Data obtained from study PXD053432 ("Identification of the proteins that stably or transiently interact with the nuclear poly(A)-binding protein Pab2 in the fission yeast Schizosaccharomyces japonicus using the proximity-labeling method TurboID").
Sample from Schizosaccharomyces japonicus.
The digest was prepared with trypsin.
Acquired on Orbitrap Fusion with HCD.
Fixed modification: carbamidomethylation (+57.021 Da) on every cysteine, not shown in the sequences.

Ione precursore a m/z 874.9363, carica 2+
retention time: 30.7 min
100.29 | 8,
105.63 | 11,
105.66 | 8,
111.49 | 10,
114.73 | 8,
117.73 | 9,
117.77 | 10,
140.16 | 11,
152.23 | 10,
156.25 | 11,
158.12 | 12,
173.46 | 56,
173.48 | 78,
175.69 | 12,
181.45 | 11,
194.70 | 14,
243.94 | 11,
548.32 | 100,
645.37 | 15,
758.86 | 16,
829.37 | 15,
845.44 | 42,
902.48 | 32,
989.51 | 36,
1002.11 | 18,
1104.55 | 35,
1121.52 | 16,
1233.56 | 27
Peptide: LTTSLEDSGPTQSGLSR
Conf.: highly likely
Mods: none
Theoretical neutral mass: 1747.8588 Da
Precursor error: -0.4 ppm
Explained intensity: 29%
Bonds covered: 5 of 16
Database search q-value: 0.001
From protein: rRNA methyltransferase Spb1 (spb1, B6JWE6)
Protein positions: 515-531
Organism: Schizosaccharomyces japonicus
Order not shown by the fragments: L1-L5, P10-R17
What each peak is:
y8	845.44
y9	902.48
y10	989.51
y11	1104.55
y12	1233.56
y15-H2O 2+	758.86